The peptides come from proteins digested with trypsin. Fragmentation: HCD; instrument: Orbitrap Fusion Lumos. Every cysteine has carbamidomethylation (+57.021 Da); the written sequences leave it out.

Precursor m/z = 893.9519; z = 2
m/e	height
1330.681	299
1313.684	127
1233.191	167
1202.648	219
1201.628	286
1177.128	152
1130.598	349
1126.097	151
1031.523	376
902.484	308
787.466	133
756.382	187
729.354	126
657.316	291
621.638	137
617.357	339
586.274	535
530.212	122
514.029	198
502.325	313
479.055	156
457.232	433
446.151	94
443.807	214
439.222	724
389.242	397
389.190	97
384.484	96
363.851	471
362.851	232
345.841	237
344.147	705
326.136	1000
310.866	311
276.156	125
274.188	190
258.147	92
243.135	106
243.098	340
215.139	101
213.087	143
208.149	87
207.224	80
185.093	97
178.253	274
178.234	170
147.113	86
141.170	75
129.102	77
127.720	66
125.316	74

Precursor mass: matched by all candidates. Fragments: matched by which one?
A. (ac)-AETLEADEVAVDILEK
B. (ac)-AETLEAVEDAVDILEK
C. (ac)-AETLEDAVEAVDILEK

The answer is B. b and y ions matched in the spectrum: 14 for A, 17 for B and 12 for C.

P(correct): 99%
Peak labels: 326.136: b(3)-H2O, 439.222: b(4)-H2O, 344.147: b(3), 586.274: b(5), 457.232: b(4), 389.242: y(3), 1031.523: y(9), 1130.598: y(10), 243.098: b(2), 617.357: y(5), 502.325: y(4), 902.484: y(8), 1330.681: y(12), 657.316: b(6), 1201.628: y(11), 756.382: b(7), 787.466: y(7), 276.156: y(2), 243.135: LE internal, 215.139: TL internal, 258.147: y(2)-H2O, 147.113: y(1), 129.102: y(1)-H2O